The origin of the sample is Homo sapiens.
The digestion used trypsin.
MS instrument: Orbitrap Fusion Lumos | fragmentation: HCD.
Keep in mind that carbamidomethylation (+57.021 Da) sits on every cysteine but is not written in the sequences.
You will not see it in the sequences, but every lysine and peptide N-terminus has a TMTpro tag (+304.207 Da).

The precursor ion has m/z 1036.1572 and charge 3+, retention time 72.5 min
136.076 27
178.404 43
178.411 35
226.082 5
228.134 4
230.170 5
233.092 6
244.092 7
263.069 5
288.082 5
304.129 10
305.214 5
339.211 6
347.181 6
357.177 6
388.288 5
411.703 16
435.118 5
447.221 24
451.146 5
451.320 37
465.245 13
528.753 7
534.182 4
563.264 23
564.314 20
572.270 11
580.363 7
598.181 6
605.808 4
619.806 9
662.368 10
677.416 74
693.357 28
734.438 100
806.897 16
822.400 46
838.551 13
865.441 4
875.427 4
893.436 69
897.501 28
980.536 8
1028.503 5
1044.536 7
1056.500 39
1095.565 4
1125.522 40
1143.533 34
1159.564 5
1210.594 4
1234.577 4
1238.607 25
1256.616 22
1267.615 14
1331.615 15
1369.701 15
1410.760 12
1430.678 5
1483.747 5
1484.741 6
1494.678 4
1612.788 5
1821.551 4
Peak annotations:
mz,ion
136.076,imm(Y)
226.082,internal NE-18
228.134,internal LN
244.092,internal NE
263.069,internal DM(ox)
288.082,internal GDD
305.214,intact tag
339.211,y3^2+
357.177,internal LNE
435.118,internal GDDM(ox)
451.146,internal YGDD
451.320,y1
465.245,b1
564.314,b2
580.363,y2
677.416,y3
693.357,b3
734.438,y4
822.400,b4
865.441,a5
875.427,b5-18
893.436,b5
897.501,y5
980.536,y6-64
1028.503,a6
1044.536,y6
1056.500,b6
1095.565,y7-64
1125.522,b7-18
1143.533,b7
1159.564,y7
1210.594,y8-64
1238.607,b8-18
1256.616,b8
1267.615,y9-64
1331.615,y9
1369.701,b9
1430.678,y10-64
1483.747,b10
1484.741,b10 iso1
1494.678,y10
1612.788,b11
Likeliest peptide: CVEEAYSLLNEYGDDM(ox)YGPEK (0.99)
Elemental formula: C123[13C]14H206N26[15N]4O47S2 | Explained intensity: 74% | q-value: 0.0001 | Organism: Homo sapiens | Order taken from the database: G13-D14